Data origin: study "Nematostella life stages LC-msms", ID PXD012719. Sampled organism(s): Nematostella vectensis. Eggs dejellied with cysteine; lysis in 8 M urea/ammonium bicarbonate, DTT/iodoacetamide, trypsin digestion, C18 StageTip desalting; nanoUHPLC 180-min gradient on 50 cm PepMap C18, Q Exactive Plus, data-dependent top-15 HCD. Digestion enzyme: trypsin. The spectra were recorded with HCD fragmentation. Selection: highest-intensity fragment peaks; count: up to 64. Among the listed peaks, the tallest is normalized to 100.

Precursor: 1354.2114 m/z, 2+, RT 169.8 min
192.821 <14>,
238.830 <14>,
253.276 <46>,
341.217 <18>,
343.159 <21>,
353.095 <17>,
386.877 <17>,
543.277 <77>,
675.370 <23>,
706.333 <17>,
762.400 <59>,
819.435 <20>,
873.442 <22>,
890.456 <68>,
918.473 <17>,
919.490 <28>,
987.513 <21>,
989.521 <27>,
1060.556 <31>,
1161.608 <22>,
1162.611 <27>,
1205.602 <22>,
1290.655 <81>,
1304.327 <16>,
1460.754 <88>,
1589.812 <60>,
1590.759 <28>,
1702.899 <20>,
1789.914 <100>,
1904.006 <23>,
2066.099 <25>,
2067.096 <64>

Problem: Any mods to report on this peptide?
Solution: No, nothing to report.

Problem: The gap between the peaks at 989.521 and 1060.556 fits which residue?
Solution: The step is 71.035; alanine (A) has residue mass 71.037 and matches it.

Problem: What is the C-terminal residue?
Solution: K = lysine.

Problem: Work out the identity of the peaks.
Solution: 343.159 is b4, 543.277 is b6, 675.370 is y6, 762.400 is y7, 873.442 is y8-NH3, 890.456 is y8, 987.513 is b10-H2O, 989.521 is y9, 1060.556 is y10, 1161.608 is y11, 1162.611 is y11 iso1, 1290.655 is y12, 1460.754 is y14, 1589.812 is y15, 1702.899 is y16, 1789.914 is y17, 2066.099 is y19

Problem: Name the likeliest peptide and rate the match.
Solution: VGADSLVYLSLEGLETAVQSGIQETK
Confidence in the match: 99%

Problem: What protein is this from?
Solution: Amidophosphoribosyltransferase (NEMVEDRAFT_v1g248582, A7T274), residues 465 to 490.